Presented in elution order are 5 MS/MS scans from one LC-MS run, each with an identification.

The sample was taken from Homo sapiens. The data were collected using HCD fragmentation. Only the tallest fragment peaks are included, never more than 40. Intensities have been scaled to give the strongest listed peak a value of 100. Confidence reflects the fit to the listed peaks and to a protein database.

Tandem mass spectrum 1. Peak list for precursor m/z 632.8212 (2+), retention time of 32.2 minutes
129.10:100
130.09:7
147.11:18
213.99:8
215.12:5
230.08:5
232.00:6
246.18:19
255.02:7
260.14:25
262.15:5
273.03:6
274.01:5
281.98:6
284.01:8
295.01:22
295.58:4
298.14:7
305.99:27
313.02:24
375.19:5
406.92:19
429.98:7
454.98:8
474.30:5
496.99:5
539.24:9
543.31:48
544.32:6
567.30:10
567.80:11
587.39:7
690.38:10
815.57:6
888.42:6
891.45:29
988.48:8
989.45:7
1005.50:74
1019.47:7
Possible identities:
1. MKNSNFPAEVK | 99%
Calculated monoisotopic mass: 1263.6282 Da
Cleavages seen: 7 of 10
From protein: Dedicator of cytokinesis protein 10 (DOCK10, Q96BY6)
Location: 1645-1655
Labelled peaks:
m/z 129.10: y1-H2O
m/z 130.09: y1-NH3
m/z 147.11: y1
m/z 246.18: y2
m/z 260.14: b2
m/z 298.14: int(PAE)
m/z 543.31: y5
m/z 567.30: y10²⁺
m/z 567.80: y10²⁺+i
m/z 690.38: y6
m/z 891.45: y8
m/z 988.48: y9-NH3
m/z 1005.50: y9
m/z 1019.47: b9

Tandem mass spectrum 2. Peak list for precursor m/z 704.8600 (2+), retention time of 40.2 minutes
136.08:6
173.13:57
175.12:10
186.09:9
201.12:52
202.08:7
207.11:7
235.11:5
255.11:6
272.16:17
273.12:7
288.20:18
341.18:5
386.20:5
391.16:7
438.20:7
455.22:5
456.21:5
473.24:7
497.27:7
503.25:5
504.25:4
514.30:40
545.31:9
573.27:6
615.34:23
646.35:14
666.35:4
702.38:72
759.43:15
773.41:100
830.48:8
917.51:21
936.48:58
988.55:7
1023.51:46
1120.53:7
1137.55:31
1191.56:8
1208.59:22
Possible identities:
1. SLANSYASTPELR | 99%
Calculated monoisotopic mass: 1407.6994 Da
Cleavages seen: 10 of 12
From protein: Dedicator of cytokinesis protein 10 (DOCK10, Q96BY6)
Location: 1687-1699
Labelled peaks:
m/z 136.08: immonium Y
m/z 173.13: a2
m/z 175.12: y1
m/z 186.09: int(AN)
m/z 201.12: b2
m/z 202.08: int(NS)
m/z 207.11: int(YA-CO)
m/z 235.11: int(YA)
m/z 255.11: int(ANS-H2O)
m/z 272.16: b3
m/z 273.12: int(ANS)
m/z 288.20: y2
m/z 386.20: b4
m/z 455.22: b5-H2O
m/z 456.21: b5-NH3
m/z 473.24: b5
m/z 497.27: y4-NH3
m/z 503.25: y9-H2O²⁺
m/z 514.30: y4
m/z 615.34: y5
m/z 702.38: y6
m/z 773.41: y7
m/z 936.48: y8
m/z 1023.51: y9
m/z 1120.53: y10-NH3
m/z 1137.55: y10
m/z 1191.56: y11-NH3
m/z 1208.59: y11

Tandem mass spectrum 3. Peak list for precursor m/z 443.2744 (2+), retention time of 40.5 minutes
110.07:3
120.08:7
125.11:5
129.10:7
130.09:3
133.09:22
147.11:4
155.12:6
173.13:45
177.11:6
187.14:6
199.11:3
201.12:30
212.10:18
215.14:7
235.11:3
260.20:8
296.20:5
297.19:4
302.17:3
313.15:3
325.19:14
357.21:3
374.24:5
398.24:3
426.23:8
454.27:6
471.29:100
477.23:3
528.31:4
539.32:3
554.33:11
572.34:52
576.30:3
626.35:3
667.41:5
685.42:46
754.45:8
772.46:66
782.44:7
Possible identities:
1. LSITPNIK | 99%
Calculated monoisotopic mass: 884.5331 Da
Cleavages seen: 7 of 7
From protein: Dedicator of cytokinesis protein 10 (DOCK10, Q96BY6)
Location: 1781-1788
Labelled peaks:
m/z 129.10: y1-H2O
m/z 130.09: y1-NH3
m/z 147.11: y1
m/z 173.13: a2
m/z 187.14: int(IT-CO)
m/z 199.11: int(TP)
m/z 201.12: b2
m/z 212.10: int(PN)
m/z 215.14: int(IT)
m/z 260.20: y2
m/z 296.20: b3-H2O
m/z 302.17: int(SIT)
m/z 313.15: int(TPN)
m/z 325.19: int(PNI)
m/z 357.21: y3-NH3
m/z 374.24: y3
m/z 426.23: int(ITPN)
m/z 454.27: y4-NH3
m/z 471.29: y4
m/z 554.33: y5-H2O
m/z 572.34: y5
m/z 626.35: b6
m/z 667.41: y6-H2O
m/z 685.42: y6
m/z 754.45: y7-H2O
m/z 772.46: y7

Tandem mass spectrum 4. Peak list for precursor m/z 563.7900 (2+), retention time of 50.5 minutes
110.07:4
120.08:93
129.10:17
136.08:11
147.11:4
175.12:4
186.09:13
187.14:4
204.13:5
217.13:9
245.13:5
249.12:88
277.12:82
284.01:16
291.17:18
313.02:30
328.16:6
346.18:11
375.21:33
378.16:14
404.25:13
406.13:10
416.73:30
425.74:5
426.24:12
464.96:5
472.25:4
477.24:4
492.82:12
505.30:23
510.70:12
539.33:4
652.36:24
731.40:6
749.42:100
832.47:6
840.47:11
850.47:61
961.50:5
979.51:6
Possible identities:
1. FETPFTLSGK | 99%
Calculated monoisotopic mass: 1125.5706 Da
Cleavages seen: 9 of 9
From protein: Dedicator of cytokinesis protein 10 (DOCK10, Q96BY6)
Location: 1979-1988
Labelled peaks:
m/z 120.08: immonium F
m/z 129.10: y1-H2O
m/z 147.11: y1
m/z 204.13: y2
m/z 217.13: int(PF-CO)
m/z 245.13: int(PF)
m/z 249.12: a2
m/z 277.12: b2
m/z 291.17: y3
m/z 328.16: int(TPF-H2O)
m/z 346.18: int(TPF)
m/z 375.21: y7²⁺
m/z 378.16: b3
m/z 404.25: y4
m/z 416.73: y8-H2O²⁺
m/z 425.74: y8²⁺
m/z 505.30: y5
m/z 652.36: y6
m/z 731.40: y7-H2O
m/z 749.42: y7
m/z 850.47: y8
m/z 961.50: y9-H2O
m/z 979.51: y9

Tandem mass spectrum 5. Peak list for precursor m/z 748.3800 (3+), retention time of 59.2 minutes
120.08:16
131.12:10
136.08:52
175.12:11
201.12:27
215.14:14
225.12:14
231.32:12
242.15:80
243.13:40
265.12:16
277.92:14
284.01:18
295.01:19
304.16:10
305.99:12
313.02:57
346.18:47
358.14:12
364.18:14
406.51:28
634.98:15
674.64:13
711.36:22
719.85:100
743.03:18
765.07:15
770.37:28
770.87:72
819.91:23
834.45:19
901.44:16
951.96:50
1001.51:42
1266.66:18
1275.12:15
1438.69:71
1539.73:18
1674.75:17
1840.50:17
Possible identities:
1. IQVTYVTPFFEEKEIEDR | 90%
Calculated monoisotopic mass: 2242.1158 Da
Cleavages seen: 7 of 17
From protein: Dedicator of cytokinesis protein 10 (DOCK10, Q96BY6)
Location: 1947-1964
Labelled peaks:
m/z 120.08: immonium F
m/z 136.08: immonium Y
m/z 175.12: y1
m/z 201.12: int(VT)
m/z 215.14: int(EI-CO)
m/z 225.12: b2-NH3
m/z 242.15: b2
m/z 243.13: int(EI)
m/z 265.12: int(TY)
m/z 346.18: int(TPF)
m/z 364.18: int(VTY)
m/z 719.85: y11²⁺
m/z 770.37: y12²⁺
m/z 819.91: y13²⁺
m/z 901.44: y14²⁺
m/z 951.96: y15²⁺
m/z 1001.51: y16²⁺
m/z 1438.69: y11
m/z 1539.73: y12